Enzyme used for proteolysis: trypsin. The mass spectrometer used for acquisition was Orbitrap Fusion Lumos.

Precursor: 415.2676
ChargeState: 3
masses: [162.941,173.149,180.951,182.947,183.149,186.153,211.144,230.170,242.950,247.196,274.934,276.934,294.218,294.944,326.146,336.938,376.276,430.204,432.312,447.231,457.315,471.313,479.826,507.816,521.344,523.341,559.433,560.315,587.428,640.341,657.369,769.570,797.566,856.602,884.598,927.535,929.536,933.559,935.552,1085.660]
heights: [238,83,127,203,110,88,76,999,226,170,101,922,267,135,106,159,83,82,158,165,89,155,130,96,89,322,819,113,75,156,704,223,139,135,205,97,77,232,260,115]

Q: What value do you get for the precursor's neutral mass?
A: Neutral mass = 3 × (m/z − 1.00728) = 1242.781 Da.

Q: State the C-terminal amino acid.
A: Arginine (R)

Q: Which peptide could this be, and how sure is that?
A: [+229.1629]-K[+229.1629]PLSGQR (high)

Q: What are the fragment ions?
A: tag ion at 230.170, a1+ at 559.433, y6+ at 657.369, b1++ at 294.218, a3+ at 769.570, b4+ at 884.598, y4+ at 447.231, y6-NH3+ at 640.341, b5++ at 471.313, b3+ at 797.566, a4+ at 856.602, y5+ at 560.315, y4-NH3+ at 430.204, b1+ at 587.428

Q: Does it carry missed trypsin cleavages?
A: None present.

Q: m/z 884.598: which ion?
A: What appears at m/z 884.598 is b4+, namely the first 4 residues (KPLS), charge 1+.

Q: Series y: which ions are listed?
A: y4, y5 and y6.